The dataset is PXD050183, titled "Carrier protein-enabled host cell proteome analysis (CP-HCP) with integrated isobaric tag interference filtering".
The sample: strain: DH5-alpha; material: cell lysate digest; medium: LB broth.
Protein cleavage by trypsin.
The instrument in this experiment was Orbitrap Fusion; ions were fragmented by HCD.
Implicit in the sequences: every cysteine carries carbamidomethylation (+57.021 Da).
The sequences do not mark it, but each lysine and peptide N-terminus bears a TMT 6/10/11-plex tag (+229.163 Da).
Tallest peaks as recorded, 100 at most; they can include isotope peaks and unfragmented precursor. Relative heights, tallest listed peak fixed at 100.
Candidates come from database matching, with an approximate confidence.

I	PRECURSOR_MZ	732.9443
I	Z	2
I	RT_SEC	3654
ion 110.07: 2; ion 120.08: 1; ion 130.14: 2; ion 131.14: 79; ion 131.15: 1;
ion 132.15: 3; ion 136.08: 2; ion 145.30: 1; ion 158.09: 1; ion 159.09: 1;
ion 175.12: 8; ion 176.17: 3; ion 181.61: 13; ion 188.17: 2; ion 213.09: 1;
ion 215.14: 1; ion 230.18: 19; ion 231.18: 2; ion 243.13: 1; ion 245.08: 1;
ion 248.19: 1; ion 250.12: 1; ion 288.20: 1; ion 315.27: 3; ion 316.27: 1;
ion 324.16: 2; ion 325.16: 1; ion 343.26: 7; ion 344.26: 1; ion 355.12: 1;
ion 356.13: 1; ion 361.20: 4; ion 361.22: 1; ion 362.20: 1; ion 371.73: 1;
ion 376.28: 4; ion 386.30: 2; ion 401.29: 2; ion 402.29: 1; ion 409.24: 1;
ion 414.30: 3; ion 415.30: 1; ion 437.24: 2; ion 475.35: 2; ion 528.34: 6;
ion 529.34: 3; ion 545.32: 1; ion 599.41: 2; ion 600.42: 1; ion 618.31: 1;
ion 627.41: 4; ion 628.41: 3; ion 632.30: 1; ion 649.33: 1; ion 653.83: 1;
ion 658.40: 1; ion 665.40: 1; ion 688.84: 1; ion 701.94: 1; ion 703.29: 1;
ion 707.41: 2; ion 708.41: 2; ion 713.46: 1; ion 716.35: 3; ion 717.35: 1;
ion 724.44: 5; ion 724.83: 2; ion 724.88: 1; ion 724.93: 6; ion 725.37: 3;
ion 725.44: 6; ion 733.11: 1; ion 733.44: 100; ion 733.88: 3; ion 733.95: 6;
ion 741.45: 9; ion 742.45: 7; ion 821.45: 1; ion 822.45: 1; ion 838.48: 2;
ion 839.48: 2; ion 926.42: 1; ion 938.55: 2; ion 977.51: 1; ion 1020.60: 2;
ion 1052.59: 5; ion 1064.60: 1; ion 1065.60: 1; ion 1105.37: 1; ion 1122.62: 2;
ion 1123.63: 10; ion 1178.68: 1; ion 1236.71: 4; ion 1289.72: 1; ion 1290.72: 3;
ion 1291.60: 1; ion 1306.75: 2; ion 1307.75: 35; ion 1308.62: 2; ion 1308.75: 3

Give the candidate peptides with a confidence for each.
  LANVNPPELLR [99%]

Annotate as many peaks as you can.
130.14: reporter ion
131.14: reporter ion
131.15: reporter ion
132.15: reporter ion isotope
158.09: y1-NH3
175.12: y1
288.20: y2
315.27: a1
316.27: a1 isotope
324.16: int(PPE)
343.26: b1
344.26: b1 isotope
386.30: a2
401.29: y3
402.29: y3 isotope
414.30: b2
415.30: b2 isotope
437.24: int(PPEL)
528.34: b3
529.34: b3 isotope
627.41: b4
628.41: b4 isotope
707.41: y6-NH3
713.46: a5
724.44: y6
741.45: b5
742.45: b5 isotope
821.45: y7-NH3
822.45: y7-NH3 isotope
838.48: y7
1064.60: b8
1122.62: y10

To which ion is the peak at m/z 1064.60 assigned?
m/z 1064.60 = b8; the first 8 residues (LANVNPPE), charge 1+.

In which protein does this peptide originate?
Putative acyl-CoA dehydrogenase AidB (aidB, P33224), residues 61 to 71.

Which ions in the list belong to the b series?
b1, b2, b3, b4, b5 and b8.